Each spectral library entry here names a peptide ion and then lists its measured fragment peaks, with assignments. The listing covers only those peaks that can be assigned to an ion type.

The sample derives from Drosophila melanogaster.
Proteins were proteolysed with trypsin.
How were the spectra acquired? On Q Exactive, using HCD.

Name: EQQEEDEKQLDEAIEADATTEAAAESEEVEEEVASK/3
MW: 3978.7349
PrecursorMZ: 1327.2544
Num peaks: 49
101.071 24 Q immonium
102.055 23 a1
129.102 42 y1-H2O
147.113 34 y1
201.088 24 EA internal
229.118 19 LD internal
230.114 18 a2
234.145 60 y2
240.098 44 b2-H2O
241.080 28 b2-NH3
243.133 23 IE internal
245.076 26 ED internal
258.108 59 b2
259.092 18 EE internal
298.104 21 DEA-H2O internal
302.135 24 TEA internal
305.182 100 y3
314.171 17 EAI internal
316.113 51 DEA internal
357.176 22 QLD internal
358.162 17 LDE internal
359.156 19 ADAT internal
368.157 45 b3-H2O
369.142 17 b3-NH3
386.168 19 b3
387.149 26 QEE internal
404.251 55 y4
497.194 27 b4-H2O
533.291 41 y5
629.277 19 b10++
662.333 46 y6
777.827 19 b13-H2O++
778.328 22 b13-NH3++
786.836 32 b13++
787.339 48 b13++ iso1
791.374 59 y7
890.455 33 y8
1019.486 28 y9
1148.535 30 y10
1235.563 85 y11
1257.548 19 b10
1364.611 62 y12
1372.578 22 b11
1435.643 85 y13
1506.690 53 y14
1555.632 17 b13-NH3
1572.657 18 b13
1577.725 41 y15
1685.748 23 b14
Probability: 99%

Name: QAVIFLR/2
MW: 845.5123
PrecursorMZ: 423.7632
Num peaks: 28
101.071 11 a1
120.081 23 F immonium
143.118 7 AV-CO internal
158.092 9 y1-NH3
171.113 4 AV internal
172.108 19 a2
175.119 54 y1
182.092 57 b2-H2O
183.076 11 b2-NH3
185.165 19 VI-CO internal
200.103 12 b2
213.160 8 VI internal
233.165 16 IF-CO internal
261.159 13 IF internal
271.176 15 a3
281.160 17 b3-H2O
282.142 7 b3-NH3
288.203 24 y2
299.171 8 b3
360.227 4 VIF internal
394.245 8 b4-H2O
414.758 50 precursor-H2O++
418.244 13 y3-NH3
435.271 100 y3
541.313 7 b5-H2O
548.355 88 y4
647.423 78 y5
718.461 18 y6
Probability: 99%

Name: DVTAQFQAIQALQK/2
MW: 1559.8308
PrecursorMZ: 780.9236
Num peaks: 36
101.071 43 Q immonium
120.081 47 F immonium
129.102 74 y1-H2O
130.086 24 y1-NH3
145.097 22 TA-CO internal
147.113 53 y1
173.092 35 TA internal
173.129 18 VT-CO internal
187.108 100 a2
200.103 50 AQ internal
201.123 33 VT internal
215.103 74 b2
242.150 16 IQ internal
257.161 15 y2-H2O
258.145 30 y2-NH3
275.171 26 y2
276.134 16 QF internal
283.140 18 TAQ-H2O internal
298.140 63 b3-H2O
301.151 37 TAQ internal
313.187 30 QAI internal
316.150 47 b3
347.172 12 AQF internal
369.176 37 b4-H2O
384.224 15 AIQA internal
388.255 23 y3
459.293 33 y4
570.325 21 y5-NH3
587.351 37 y5
700.440 28 y6
771.476 45 y7
882.507 20 y8-NH3
899.532 37 y8
1046.600 59 y9
1157.626 13 y10-NH3
1174.660 18 y10
Probability: 99%

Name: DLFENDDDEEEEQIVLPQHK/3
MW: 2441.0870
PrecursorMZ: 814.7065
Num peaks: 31
101.071 11 Q immonium
102.055 16 E immonium
110.072 23 H immonium
120.081 96 F immonium
129.102 12 y1-H2O
130.086 8 y1-NH3
147.113 10 y1
201.123 100 a2
211.107 4 b2-H2O
226.119 5 PQ internal
229.118 40 b2
240.098 5 EQ-H2O internal
241.080 6 EE-H2O internal
245.076 4 DE internal
249.123 13 FE-CO internal
258.109 5 EQ internal
259.091 7 EE internal
266.162 13 y2-H2O
277.118 17 FE internal
284.172 27 y2
363.175 10 PQH internal
376.186 7 b3
395.203 5 y3-NH3
412.230 4 y3
491.274 8 y4-H2O
509.283 90 y4
622.367 34 y5
721.436 23 y6
834.522 12 y7
1220.667 5 y10
1332.668 8 y11-NH3
Probability: 99%

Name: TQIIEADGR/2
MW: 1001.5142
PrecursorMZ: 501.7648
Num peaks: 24
101.071 9 Q immonium
102.055 20 E immonium
158.092 7 y1-NH3
173.092 40 EA-CO internal
175.119 16 y1
199.180 7 II-CO internal
201.087 24 EA internal
202.118 8 a2
212.101 8 b2-H2O
213.087 5 b2-NH3
215.114 7 y2-NH3
227.174 4 II internal
230.113 100 b2
232.140 61 y2
243.134 4 IE internal
325.188 4 b3-H2O
343.198 13 b3
401.177 3 y4-NH3
418.204 16 y4
442.234 4 y8-H2O++
529.235 5 y5-H2O
547.248 37 y5
660.330 61 y6
773.413 80 y7
Probability: 99%

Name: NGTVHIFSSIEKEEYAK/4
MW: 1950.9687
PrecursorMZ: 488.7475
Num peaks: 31
102.055 13 E immonium
110.072 59 H immonium
120.081 100 F immonium
129.102 63 y1-H2O
130.086 28 y1-NH3
136.076 28 Y immonium
147.113 49 y1
201.123 8 y2-NH3
218.150 16 y2
223.156 9 HI-CO internal
237.135 10 VH internal
251.150 15 HI internal
381.214 13 y3
384.199 7 y6++
439.716 18 y7-H2O++
448.718 8 y7++
492.224 7 b5-NH3
505.266 18 y8++
510.257 13 y4
527.603 15 y13+++
548.778 14 y9++
592.296 24 y10++
621.282 9 y5-H2O
639.297 23 y5
665.831 13 y11++
722.365 7 y12++
722.873 8 y12++ iso1
767.394 18 y6
878.421 6 y7-H2O
896.433 26 y7
1009.514 6 y8
Probability: 99%